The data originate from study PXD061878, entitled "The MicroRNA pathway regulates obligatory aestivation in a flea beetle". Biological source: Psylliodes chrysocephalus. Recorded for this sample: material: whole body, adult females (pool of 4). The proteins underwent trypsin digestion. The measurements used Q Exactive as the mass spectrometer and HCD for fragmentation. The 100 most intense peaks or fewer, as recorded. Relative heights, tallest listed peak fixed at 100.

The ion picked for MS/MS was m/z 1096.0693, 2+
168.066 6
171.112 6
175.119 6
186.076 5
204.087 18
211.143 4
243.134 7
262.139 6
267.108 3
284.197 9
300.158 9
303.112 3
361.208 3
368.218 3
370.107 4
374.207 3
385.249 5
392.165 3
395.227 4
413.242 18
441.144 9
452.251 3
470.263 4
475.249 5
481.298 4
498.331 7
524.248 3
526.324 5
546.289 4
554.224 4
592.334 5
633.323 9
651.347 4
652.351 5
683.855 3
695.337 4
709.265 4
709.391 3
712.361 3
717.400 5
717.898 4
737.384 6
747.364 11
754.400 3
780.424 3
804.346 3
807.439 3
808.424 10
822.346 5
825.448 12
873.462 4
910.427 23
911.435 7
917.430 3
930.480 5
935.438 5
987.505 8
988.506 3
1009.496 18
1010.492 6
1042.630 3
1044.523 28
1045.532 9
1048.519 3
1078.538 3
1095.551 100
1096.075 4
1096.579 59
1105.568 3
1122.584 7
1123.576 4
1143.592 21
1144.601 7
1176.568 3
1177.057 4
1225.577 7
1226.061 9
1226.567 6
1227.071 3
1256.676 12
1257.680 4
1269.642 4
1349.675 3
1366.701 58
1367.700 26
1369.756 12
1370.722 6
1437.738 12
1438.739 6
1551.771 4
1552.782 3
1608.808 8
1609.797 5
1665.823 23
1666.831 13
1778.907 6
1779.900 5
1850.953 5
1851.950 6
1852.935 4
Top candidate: FTDETDILIVGGGPAGMSAAIR 0.85; else something unlisted 0.15
PTMs: none
Formula: C95H155N25O32S
Calculated mass: 2190.0991 Da
Error: +11.4 ppm
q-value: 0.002
Protein match: Electron transfer flavoprotein-ubiquinone oxidoreductase (PSYICH_LOCUS3853, A0A9P0CIP4)
Position in protein: 48-69
Organism: Psylliodes chrysocephalus
Measured neutral mass: 2190.124 Da
Order not shown by the fragments: F1-D6, P14-I21
Labelled peaks:
| m/z | ion |
|---|---|
| 175.119 | y1 |
| 709.265 | b6 |
| 804.346 | b7-H2O |
| 822.346 | b7 |
| 873.462 | y9 |
| 917.430 | b8-H2O |
| 930.480 | y10 |
| 935.438 | b8 |
| 987.505 | y11 |
| 988.506 | y11+i |
| 1044.523 | y12 |
| 1045.532 | y12+i |
| 1048.519 | b9 |
| 1143.592 | y13 |
| 1144.601 | y13+i |
| 1256.676 | y14 |
| 1257.680 | y14+i |
| 1369.756 | y15 |